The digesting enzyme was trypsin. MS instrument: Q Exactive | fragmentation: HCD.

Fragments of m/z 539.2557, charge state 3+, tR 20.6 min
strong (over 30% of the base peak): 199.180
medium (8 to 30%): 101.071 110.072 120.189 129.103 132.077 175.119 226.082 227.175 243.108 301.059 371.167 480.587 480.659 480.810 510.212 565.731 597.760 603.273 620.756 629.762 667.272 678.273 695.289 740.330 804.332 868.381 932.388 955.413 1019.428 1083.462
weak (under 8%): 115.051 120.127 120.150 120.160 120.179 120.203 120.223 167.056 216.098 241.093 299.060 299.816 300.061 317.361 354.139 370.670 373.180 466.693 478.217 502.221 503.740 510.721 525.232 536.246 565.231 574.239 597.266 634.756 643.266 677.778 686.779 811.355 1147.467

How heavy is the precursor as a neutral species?
1614.745 Da, i.e. (m/z − 1.00728) × 3.

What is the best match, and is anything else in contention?
#1 LINQQSGAHTEM(+15.99)DR - 0.99

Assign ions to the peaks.
m/z 175.119: y1
m/z 667.272: y5
m/z 804.332: y6
m/z 932.388: y8
m/z 466.693: y8++
m/z 1019.428: y9
m/z 510.212: y9++
m/z 1147.467: y10
m/z 574.239: y10++
m/z 695.289: y12++
m/z 227.175: b2
m/z 373.180: y3-CH4SO
m/z 502.221: y4-CH4SO
m/z 603.273: y5-CH4SO
m/z 740.330: y6-CH4SO
m/z 955.413: y9-CH4SO
m/z 478.217: y9-CH4SO++
m/z 565.231: y10-H2O++
m/z 565.731: y10-NH3++
m/z 629.762: y11-NH3++
m/z 686.779: y12-NH3++
m/z 199.180: a2
m/z 216.098: internal QS
m/z 243.108: internal NQ
m/z 371.167: internal NQQ
m/z 101.071: Q immonium
m/z 110.072: H immonium

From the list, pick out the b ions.
b2.

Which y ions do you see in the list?
y1, y5, y6, y8, y9, y10 and y12.

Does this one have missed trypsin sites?
None were missed.

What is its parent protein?
EG:EG0003.2 protein (Fbgn0014870;psi protein) (Psi, O96828), residues 460 to 473.